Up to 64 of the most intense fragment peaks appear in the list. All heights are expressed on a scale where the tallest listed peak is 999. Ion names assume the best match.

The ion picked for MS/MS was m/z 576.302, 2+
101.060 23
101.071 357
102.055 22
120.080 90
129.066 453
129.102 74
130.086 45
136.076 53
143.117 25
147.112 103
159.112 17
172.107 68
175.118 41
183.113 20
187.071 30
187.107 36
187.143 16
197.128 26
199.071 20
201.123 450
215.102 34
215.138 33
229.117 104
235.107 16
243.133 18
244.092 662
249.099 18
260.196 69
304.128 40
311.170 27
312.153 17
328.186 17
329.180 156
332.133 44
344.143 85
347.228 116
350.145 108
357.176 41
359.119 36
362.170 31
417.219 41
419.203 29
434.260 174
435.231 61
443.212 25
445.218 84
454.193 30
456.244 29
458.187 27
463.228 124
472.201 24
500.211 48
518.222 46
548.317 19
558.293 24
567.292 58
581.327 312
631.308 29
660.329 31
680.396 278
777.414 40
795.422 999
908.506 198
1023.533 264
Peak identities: a2 at 101.071 | immonium F at 120.080 | b2 at 129.066 | y1-H2O at 129.102 | y1-NH3 at 130.086 | y1 at 147.112 | int SL-H2O at 183.113 | int AD at 187.071 | int DV-CO at 187.107 | int SL at 201.123 | int DV at 215.102 | int DI at 229.117 | int FS at 235.107 | b3 at 244.092 | y2 at 260.196 | int IDV at 328.186 | a4 at 329.180 | int DID at 344.143 | y3 at 347.228 | b4 at 357.176 | int DVF at 362.170 | y4 at 434.260 | int DIDV at 443.212 | b5-H2O at 454.193 | b5 at 472.201 | precursor-H2O 2+ at 567.292 | y5 at 581.327 | y6 at 680.396 | y7-H2O at 777.414 | y7 at 795.422 | y8 at 908.506 | y9 at 1023.533
Proposed sequence: GADIDVFSSLK
Confidence: 99%
Chemical formula: C51H82N12O18
Monoisotopic mass: 1150.5870 Da
Explained intensity: 81%
Backbone bonds with an ion: 9 of 10
Organism: Marchantia polymorpha
Precursor neutral mass: 1150.589 Da

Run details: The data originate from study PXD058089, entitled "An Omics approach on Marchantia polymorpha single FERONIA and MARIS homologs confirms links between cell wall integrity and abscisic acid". Derived from Marchantia polymorpha. Protease: trypsin. Fragmentation by HCD; spectra measured on Q Exactive Plus.